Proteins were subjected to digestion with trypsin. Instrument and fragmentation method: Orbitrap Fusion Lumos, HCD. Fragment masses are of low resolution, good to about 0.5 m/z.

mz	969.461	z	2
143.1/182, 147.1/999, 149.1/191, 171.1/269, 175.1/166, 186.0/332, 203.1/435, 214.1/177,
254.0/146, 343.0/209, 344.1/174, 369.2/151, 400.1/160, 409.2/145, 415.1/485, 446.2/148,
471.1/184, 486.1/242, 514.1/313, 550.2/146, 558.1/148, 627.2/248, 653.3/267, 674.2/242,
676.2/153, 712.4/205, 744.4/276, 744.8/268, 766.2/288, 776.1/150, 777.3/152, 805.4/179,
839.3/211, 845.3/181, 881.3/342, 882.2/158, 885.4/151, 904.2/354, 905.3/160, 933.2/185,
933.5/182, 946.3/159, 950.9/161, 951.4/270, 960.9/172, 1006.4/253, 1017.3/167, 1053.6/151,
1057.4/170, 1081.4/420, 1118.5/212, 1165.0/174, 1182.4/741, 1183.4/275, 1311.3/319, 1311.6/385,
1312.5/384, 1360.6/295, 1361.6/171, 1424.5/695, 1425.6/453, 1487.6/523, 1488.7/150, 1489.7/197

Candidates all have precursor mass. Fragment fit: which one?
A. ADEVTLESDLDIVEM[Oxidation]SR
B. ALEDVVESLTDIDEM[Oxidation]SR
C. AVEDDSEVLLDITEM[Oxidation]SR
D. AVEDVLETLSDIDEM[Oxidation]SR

AVEDVLETLSDIDEM[Oxidation]SR, choice D.

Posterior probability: 90%
Peak annotations:
y10	1182.4
y12	1424.5
b4	415.1
y12 iso1	1425.6
y9	1081.4
y11	1311.6
y11 iso1	1312.5
y7	881.3
b5	514.1
y6	766.2
y10 iso1	1183.4
b2	171.1
y5	653.3
b6	627.2
a5	486.1
b8-H2O	839.3
a2	143.1
b10	1057.4
y1	175.1
y7 iso1	882.2
y3	409.2